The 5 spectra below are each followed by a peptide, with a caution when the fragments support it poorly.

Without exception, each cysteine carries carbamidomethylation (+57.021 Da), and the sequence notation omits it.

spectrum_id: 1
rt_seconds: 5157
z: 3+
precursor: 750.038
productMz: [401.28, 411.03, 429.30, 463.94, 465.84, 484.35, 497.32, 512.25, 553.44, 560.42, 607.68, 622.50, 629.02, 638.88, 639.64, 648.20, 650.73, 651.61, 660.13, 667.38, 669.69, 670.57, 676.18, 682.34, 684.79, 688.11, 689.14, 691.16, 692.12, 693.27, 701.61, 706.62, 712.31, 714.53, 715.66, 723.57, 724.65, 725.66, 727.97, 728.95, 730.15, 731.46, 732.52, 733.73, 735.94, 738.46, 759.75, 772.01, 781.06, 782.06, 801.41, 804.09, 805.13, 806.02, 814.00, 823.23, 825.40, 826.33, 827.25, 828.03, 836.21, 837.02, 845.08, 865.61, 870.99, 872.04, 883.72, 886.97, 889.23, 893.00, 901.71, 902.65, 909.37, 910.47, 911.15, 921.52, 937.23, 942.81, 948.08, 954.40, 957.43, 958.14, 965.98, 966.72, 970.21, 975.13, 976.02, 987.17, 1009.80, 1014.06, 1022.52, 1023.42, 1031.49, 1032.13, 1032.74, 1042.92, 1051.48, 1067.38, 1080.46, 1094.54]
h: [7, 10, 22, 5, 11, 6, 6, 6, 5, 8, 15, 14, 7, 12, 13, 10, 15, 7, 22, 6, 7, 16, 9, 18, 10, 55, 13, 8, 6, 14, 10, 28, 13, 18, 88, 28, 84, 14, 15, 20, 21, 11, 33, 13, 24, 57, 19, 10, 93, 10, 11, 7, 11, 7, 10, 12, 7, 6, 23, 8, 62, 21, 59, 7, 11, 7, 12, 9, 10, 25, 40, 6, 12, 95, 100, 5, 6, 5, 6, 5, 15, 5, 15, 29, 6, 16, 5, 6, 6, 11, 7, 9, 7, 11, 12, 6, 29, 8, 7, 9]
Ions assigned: none made
Sequence: not identified

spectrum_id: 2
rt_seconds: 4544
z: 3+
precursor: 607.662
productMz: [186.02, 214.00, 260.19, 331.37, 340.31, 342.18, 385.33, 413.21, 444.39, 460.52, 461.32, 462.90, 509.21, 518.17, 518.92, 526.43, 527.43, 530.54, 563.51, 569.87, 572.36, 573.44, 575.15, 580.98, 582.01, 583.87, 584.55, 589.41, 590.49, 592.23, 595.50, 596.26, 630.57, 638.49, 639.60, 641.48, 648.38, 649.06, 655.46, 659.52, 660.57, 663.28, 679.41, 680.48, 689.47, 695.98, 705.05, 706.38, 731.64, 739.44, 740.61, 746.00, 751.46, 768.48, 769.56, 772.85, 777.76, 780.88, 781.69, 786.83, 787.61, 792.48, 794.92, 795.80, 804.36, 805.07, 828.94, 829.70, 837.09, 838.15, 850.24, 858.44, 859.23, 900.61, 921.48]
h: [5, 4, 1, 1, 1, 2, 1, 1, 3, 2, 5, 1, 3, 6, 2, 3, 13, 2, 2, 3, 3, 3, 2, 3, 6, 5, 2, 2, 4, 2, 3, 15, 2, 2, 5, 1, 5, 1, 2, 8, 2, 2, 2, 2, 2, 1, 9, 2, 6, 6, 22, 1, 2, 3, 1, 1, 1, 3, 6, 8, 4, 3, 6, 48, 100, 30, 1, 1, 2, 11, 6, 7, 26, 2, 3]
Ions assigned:
444.39: y4+
572.36: y5+
659.52: y6+
900.61: y8+
527.43: y9++
583.87: y10++
648.38: y11++
705.05: y12++
740.61: y13++
804.36: y14++
214.00: b2+
342.18: b3+
526.43: b5+
768.48: b7+
921.48: b8+
461.32: b8++
838.15: b15++
795.80: y14-H2O++ or y14-NH3++
660.57: y6+ isotope
769.56: b7+ isotope
Sequence: NVQALEIELQSQLALK plus an aluminium ion in place of three protons (+23.958 Da), site not determined (fairly high, 90%)
Organism: Homo sapiens

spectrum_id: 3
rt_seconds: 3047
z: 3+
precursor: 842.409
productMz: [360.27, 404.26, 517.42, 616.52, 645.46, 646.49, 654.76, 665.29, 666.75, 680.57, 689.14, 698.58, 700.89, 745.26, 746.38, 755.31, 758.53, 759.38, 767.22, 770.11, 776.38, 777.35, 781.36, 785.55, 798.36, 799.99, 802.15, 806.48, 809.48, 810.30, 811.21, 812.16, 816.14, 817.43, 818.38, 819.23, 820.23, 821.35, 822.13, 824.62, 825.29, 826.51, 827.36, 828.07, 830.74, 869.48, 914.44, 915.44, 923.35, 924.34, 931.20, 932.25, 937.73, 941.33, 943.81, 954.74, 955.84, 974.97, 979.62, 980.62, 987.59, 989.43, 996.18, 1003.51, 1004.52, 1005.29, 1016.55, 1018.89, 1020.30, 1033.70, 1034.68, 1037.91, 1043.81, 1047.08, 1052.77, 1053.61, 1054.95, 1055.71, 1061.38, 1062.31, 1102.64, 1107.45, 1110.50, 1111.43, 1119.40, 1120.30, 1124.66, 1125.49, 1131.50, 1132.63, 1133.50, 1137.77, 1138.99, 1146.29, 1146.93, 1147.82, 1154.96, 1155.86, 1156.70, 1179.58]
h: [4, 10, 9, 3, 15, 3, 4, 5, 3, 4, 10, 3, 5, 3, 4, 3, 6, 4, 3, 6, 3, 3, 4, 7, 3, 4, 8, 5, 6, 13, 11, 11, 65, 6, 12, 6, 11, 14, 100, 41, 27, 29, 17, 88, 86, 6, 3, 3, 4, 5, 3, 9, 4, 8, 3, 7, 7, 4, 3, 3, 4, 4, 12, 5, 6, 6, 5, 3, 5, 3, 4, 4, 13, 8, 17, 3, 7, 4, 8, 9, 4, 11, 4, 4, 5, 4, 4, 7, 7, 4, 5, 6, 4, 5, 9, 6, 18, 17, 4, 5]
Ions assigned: none made
Sequence: unknown

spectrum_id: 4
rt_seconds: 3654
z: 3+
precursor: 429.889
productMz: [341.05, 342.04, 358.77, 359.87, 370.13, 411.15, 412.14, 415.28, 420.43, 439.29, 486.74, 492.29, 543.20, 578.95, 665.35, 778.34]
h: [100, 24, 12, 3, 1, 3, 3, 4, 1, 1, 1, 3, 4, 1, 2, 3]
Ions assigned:
439.29: y3+
665.35: b6+
778.34: b7+
492.29: y4-H2O+
543.20: y9-H2O++
Sequence: LALDVEIATYR + an aluminium ion in place of three protons (+23.958 Da) (site open) (low, 40%)

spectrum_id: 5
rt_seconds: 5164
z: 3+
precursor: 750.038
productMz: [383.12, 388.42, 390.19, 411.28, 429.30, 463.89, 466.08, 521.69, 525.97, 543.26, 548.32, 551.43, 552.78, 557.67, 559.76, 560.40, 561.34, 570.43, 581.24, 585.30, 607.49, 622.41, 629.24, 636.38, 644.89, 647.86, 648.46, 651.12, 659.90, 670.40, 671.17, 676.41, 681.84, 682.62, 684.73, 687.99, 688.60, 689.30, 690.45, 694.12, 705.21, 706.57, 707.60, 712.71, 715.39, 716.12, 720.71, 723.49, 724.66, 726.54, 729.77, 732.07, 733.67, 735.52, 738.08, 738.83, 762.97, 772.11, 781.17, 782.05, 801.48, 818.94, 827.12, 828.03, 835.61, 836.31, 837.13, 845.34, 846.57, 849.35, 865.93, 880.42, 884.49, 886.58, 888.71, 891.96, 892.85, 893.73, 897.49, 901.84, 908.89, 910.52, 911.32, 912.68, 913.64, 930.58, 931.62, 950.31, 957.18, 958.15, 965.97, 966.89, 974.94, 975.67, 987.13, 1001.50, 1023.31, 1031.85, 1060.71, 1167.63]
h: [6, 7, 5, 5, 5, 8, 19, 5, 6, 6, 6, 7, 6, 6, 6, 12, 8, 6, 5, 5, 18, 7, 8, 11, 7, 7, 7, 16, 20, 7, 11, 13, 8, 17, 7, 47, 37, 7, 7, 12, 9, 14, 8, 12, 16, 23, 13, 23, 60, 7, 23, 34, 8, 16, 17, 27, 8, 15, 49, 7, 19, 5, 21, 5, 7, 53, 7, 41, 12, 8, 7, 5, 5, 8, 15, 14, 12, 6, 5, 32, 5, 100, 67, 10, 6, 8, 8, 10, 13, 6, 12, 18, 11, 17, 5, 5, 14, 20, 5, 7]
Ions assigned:
388.42: y3+
551.43: y4+
622.41: y5+
735.52: y6+
888.71: y7+
659.90: y11++
724.66: y12++
781.17: y13++
845.34: y14++
910.52: y15++
974.94: y16++
1031.85: y17++
429.30: b4+
560.40: b5+
801.48: b7+
930.58: b8+
670.40: b6-H2O+
Sequence: ADLEMQIESLTEELAYLKK with an aluminium ion in place of three protons (+23.958 Da); the site is not settled (fairly high, 90%)
Organism: Homo sapiens

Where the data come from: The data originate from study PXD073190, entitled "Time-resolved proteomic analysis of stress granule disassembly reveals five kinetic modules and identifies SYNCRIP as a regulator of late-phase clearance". Origin (species): Homo sapiens. Proteins were proteolysed with trypsin. Fragment spectra were generated by CID and measured on LTQ Orbitrap. Fragment masses are of low resolution, good to about 0.5 m/z.